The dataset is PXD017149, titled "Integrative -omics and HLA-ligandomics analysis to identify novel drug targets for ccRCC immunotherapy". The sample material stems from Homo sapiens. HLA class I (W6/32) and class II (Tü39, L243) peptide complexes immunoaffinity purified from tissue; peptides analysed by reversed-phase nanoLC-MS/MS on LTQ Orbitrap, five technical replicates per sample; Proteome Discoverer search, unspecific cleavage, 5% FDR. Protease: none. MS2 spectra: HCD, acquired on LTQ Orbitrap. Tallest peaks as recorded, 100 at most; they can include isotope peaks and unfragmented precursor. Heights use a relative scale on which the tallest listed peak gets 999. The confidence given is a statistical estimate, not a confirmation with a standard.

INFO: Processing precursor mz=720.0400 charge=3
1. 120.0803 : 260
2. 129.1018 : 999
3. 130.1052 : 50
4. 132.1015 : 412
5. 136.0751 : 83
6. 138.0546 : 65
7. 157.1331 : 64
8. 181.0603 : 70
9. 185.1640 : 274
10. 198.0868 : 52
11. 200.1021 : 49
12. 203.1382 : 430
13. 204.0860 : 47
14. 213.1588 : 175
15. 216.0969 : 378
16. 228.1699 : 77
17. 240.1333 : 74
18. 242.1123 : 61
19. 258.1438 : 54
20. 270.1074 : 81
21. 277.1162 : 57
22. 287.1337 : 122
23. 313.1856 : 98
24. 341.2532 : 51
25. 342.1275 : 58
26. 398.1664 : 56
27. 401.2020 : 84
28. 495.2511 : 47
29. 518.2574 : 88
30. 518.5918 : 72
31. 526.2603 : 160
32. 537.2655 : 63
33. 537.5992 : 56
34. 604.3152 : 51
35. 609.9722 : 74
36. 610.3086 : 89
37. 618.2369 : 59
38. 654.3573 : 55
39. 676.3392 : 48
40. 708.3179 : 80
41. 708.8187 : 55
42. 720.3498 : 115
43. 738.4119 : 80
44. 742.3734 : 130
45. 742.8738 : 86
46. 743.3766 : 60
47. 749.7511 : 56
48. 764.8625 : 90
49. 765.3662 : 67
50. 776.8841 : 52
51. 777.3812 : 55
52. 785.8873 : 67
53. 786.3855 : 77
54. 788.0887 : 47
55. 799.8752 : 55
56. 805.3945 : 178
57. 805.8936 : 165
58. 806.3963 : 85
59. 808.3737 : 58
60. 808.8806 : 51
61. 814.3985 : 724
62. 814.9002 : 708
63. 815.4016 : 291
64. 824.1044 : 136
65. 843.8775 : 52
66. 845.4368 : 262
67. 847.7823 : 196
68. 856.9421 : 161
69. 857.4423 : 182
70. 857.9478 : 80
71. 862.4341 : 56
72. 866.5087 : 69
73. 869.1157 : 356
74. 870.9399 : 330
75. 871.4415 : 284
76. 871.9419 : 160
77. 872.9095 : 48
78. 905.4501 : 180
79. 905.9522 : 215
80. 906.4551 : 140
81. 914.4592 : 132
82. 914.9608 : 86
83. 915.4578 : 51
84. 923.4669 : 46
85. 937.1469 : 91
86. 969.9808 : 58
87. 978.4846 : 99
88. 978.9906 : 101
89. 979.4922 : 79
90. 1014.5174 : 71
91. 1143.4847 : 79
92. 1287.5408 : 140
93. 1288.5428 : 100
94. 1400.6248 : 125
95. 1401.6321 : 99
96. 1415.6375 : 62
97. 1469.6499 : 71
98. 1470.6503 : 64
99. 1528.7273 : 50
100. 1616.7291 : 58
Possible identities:
* IVKPNGEKPDEFESGISQAL (prob. 0.99)
Elemental formula: C95H152N24O33 | Theoretical neutral mass: 2157.0954 Da | Precursor error: +1.3 ppm | Matched intensity: 60% | Backbone bonds with an ion: 12 of 19 | Protein match: Small ribosomal subunit protein eS7 (RPS7, P62081) | Position in protein: 8-27 | Protein's organism: Homo sapiens | Neutral mass: 2157.098 Da | Order not fixed by the main ion series: I1-V2, P4-E7, P9-E11, F12-E13
Annotation: 120.0803 [F immonium]; 132.1015 [y1]; 185.1640 [a2]; 198.0868 [int SQ-H2O]; 200.1021 [int QA]; 203.1382 [y2]; 213.1588 [b2]; 216.0969 [int SQ]; 228.1699 [int VK]; 240.1333 [int EK-H2O]; 258.1438 [int EK]; 277.1162 [int EF]; 287.1337 [int SQA]; 313.1856 [y3-H2O]; 341.2532 [b3]; 342.1275 [int PDE]; 398.1664 [int PNGE]; 401.2020 [y4-NH3]; 526.2603 [int PNGEK]; 604.3152 [b11^2+]; 618.2369 [int PDEFE]; 738.4119 [b7]; 742.3734 [b13^2+]; 742.8738 [b13^2+ 13C]; 743.3766 [b13^2+ 13C2]; 776.8841 [b14-H2O^2+]; 777.3812 [b14-NH3^2+]; 785.8873 [b14^2+]; 786.3855 [b14^2+ 13C]; 805.3945 [b15-H2O^2+]; 805.8936 [b15-H2O^2+ 13C]; 806.3963 [b15-H2O^2+ 13C2]; 814.3985 [b15^2+]; 814.9002 [b15^2+ 13C]; 815.4016 [b15^2+ 13C2]; 862.4341 [b16-NH3^2+]; 866.5087 [b8]; 870.9399 [b16^2+]; 871.4415 [b16^2+ 13C]; 871.9419 [b16^2+ 13C2]; 905.4501 [b17-H2O^2+]; 905.9522 [b17-H2O^2+ 13C]; 906.4551 [b17-H2O^2+ 13C2]; 914.4592 [b17^2+]; 914.9608 [b17^2+ 13C]; 915.4578 [b17^2+ 13C2]; 969.9808 [b18-NH3^2+]; 978.4846 [b18^2+]; 978.9906 [b18^2+ 13C]; 979.4922 [b18^2+ 13C2]